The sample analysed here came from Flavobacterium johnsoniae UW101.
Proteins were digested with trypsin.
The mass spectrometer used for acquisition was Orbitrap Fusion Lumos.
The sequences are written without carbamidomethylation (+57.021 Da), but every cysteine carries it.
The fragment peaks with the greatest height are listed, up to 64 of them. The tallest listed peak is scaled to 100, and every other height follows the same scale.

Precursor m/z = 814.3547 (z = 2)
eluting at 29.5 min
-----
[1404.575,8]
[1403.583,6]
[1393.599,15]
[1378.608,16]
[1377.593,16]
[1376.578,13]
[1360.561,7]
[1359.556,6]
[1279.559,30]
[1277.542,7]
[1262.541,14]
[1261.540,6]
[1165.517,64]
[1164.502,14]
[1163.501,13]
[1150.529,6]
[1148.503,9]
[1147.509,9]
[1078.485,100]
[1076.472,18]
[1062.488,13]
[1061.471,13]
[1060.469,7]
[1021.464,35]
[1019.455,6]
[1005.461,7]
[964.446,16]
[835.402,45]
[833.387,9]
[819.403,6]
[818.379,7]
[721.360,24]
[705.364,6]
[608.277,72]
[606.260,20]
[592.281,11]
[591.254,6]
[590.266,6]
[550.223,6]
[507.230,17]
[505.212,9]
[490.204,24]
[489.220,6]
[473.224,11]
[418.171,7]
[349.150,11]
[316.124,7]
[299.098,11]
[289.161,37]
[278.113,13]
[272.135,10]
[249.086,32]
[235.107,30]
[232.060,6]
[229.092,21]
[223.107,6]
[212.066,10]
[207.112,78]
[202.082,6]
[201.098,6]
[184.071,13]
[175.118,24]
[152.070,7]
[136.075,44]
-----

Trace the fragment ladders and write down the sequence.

Precursor neutral mass is 1626.695 Da (m/z 814.3547, charge state 2+).

y series, C-terminal end first, starting from the mass of water plus a proton (19.018):
y1 175.118: +156.100 = R
y2 289.161: +114.043 = N
y 507.230: +218.069 = tentatively A + M(+15.99), or M + S, order unknown
y 608.277: +101.047 = T
y 721.360: +113.083 = L/I
y 835.402: +114.042 = N
y 964.446: +129.044 = E
y 1021.464: +57.018 = G
y 1078.485: +57.021 = G
y 1165.517: +87.032 = S
y 1279.559: +114.042 = N
y 1393.599: +114.040 = N
Spacing between the final y ion and MH+: 234.10 = tentatively A + Y, or F + S, or H + P, order unknown

We read the b series from the N-terminus, starting from a proton (1.007):
b2 235.107: +234.100 = tentatively A + Y, or F + S, or H + P, order unknown
b3 349.150: +114.043 = N
b5 550.223: +201.073 = tentatively N + S, order unknown

The steps fix [234.100 Da]NNSGGENLT[218.069 Da]NR, where a mass stands for residues that they leave open. L = Leu or Ile.

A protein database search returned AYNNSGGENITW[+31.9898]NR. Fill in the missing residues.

AY accounts for the 234.100 gap (calc. 234.100).
W[+31.9898] accounts for the 218.069 gap (calc. 218.069).
Whole peptide: calculated 1626.702 Da, measured 1626.695.

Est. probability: 0.90
Interpreted peaks: 136.075 [Imm-Y]; 175.118 [y1]; 184.071 [NS-H2O internal]; 201.098 [NN-CO internal]; 202.082 [NS internal]; 207.112 [a2]; 229.092 [NN internal]; 235.107 [b2]; 272.135 [y2-NH3]; 278.113 [YN internal]; 289.161 [y2]; 316.124 [NNS internal]; 349.150 [b3]; 489.220 [y3-H2O]; 490.204 [y3-NH3]; 507.230 [y3]; 550.223 [b5]; 590.266 [y4-H2O]; 591.254 [y4-NH3]; 608.277 [y4]; 721.360 [y5]; 818.379 [y6-NH3]; 835.402 [y6]; 964.446 [y7]; 1021.464 [y8]; 1060.469 [y9-H2O]; 1078.485 [y9]; 1147.509 [y10-H2O]; 1148.503 [y10-NH3]; 1165.517 [y10]; 1261.540 [y11-H2O]; 1262.541 [y11-NH3]; 1279.559 [y11]; 1376.578 [y12-NH3]; 1377.593 [y12-NH3 isotope]; 1378.608 [y12-NH3 2nd isotope]; 1393.599 [y12]